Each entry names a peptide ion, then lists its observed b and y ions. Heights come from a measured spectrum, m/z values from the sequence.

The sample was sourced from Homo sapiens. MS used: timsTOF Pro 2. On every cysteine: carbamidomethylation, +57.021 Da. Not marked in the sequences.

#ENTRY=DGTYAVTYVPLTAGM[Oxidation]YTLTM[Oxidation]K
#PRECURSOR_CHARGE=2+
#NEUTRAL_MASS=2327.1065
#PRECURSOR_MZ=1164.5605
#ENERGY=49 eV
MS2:
274.103  588 b3
395.196  879 y3
437.167  400 b4
508.204  611 b5
607.272  571 b6
708.320  725 b7
871.383  999 b8
919.426  491 y7
970.452  771 b9
976.448  280 y8
1047.485  411 y9
1148.533  514 y10
1358.669  308 y12
1457.738  679 y13
1620.801  280 y14

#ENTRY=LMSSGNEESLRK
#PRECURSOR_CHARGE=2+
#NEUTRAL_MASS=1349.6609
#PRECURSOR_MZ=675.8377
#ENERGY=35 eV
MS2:
503.330  890 y4
719.303  702 b7
761.415  636 y6
875.458  339 y7
932.480  999 y8
1019.512  678 y9
1106.544  739 y10
1237.584  551 y11

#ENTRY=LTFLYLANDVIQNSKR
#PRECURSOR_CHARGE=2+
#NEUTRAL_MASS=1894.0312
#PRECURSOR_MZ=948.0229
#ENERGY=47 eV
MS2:
475.292  570 b4
632.347  999 y5
638.355  394 b5
745.432  740 y6
751.439  605 b6
822.476  394 b7
844.500  840 y7
959.527  241 y8
1051.546  482 b9
1073.570  652 y9
1144.607  729 y10
1150.614  646 b10
1257.691  505 y11
1420.754  329 y12

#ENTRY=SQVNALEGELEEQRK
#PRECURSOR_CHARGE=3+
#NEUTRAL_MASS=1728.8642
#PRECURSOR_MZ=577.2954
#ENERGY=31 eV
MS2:
345.182  740 y5 2+
615.820  811 y10 2+
651.338  646 y11 2+
689.358  611 y5
708.360  887 y12 2+
757.894  999 y13 2+
931.484  470 y7
988.506  423 y8
1117.548  323 y9

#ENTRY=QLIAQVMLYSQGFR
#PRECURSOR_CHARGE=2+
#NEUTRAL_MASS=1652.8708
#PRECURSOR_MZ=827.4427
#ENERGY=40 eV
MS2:
242.150  425 b2
322.187  463 y2
355.234  788 b3
379.209  413 y3
426.271  536 b4
507.267  482 y4
554.330  536 b5
594.299  746 y5
653.398  505 b6
757.363  873 y6
784.439  562 b7
870.447  758 y7
897.523  329 b8
1001.487  865 y8
1060.586  417 b9
1100.556  586 y9
1147.618  360 b10
1228.614  597 y10
1299.651  999 y11
1412.735  387 y12
1479.766  195 b13

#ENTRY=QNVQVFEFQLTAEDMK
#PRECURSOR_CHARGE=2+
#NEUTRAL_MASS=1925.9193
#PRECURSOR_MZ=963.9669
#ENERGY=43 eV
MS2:
243.109  455 b2
278.153  505 y2
342.177  999 b3
393.180  519 y3
470.236  920 b4
522.223  304 y4
569.304  852 b5
593.260  466 y5
694.308  523 y6
716.373  290 b6
807.392  440 y7
845.415  687 b7
935.450  390 y8
992.484  301 b8
1082.519  598 y9
1120.542  272 b9
1211.561  240 y10
1233.626  236 b10
1334.674  172 b11
1358.630  723 y11
1457.698  347 y12
1534.754  276 b13
1585.757  315 y13
1649.781  448 b14
1684.825  165 y14

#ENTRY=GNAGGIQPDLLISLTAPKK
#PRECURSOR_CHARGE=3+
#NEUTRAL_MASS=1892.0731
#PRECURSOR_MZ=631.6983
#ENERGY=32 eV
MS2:
275.208  628 y2
470.236  664 b6
544.345  350 y5
648.400  675 y12 2+
712.430  816 y13 2+
744.461  225 y7
797.482  701 y15 2+
857.545  277 y8
970.630  999 y9
1295.793  319 y12

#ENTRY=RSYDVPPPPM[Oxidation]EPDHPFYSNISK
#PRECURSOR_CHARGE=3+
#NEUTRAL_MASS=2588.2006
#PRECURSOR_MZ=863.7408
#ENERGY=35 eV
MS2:
234.145  572 y2
408.206  999 b7 2+
522.231  655 b4
546.777  344 y9 2+
621.299  466 b5
643.298  514 b11 2+
711.367  572 y6
717.338  941 y12 2+
815.405  514 b7
939.928  572 b16 2+
955.488  58 y8
984.962  567 y17 2+
1034.496  805 y18 2+

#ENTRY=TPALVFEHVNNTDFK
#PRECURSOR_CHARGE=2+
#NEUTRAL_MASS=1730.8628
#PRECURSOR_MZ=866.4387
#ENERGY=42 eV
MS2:
270.145  677 b3
294.181  251 y2
383.229  999 b4
409.208  331 y3
482.297  336 b5
510.256  282 y4
629.366  618 b6
738.342  551 y6
758.408  533 b7
837.410  551 y7
895.467  672 b8
974.469  730 y8
994.536  233 b9
1103.512  484 y9
1108.579  627 b10
1222.621  296 b11
1250.580  936 y10
1349.648  322 y11
1438.696  314 b13
1533.770  327 y13
1585.765  166 b14

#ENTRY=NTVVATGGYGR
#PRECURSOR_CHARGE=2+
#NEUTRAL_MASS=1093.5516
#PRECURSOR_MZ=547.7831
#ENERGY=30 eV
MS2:
216.098  327 b2
315.166  215 b3
395.204  301 y3
414.235  182 b4
452.225  167 y4
485.272  187 b5
509.247  500 y5
586.320  108 b6
610.294  885 y6
681.331  854 y7
780.400  999 y8
879.468  296 y9
980.516  125 y10

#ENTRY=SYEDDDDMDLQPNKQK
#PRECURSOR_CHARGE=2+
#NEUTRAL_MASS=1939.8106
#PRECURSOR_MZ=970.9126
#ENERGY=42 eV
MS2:
251.103  999 b2
610.199  544 b5
614.362  408 y5
742.421  591 y6
840.253  822 b7
970.532  707 y8
1086.320  578 b9
1101.572  877 y9
1327.463  679 b11

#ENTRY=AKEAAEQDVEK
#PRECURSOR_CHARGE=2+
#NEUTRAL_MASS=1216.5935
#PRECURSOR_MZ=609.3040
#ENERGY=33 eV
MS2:
329.182  999 b3
400.219  596 b4
600.299  855 b6
618.309  586 y5
747.352  739 y6
818.389  711 y7
843.384  874 b8
889.426  634 y8
942.453  960 b9
1018.469  951 y9

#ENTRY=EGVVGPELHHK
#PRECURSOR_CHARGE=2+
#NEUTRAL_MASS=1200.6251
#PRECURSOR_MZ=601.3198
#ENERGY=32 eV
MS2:
187.071  333 b2
286.140  223 b3
385.208  170 b4
421.231  138 y3
442.230  219 b5
534.315  127 y4
663.357  246 y5
760.410  347 y6
817.432  999 y7
916.500  210 y8
918.468  144 b9
1015.568  104 y9
1055.527  233 b10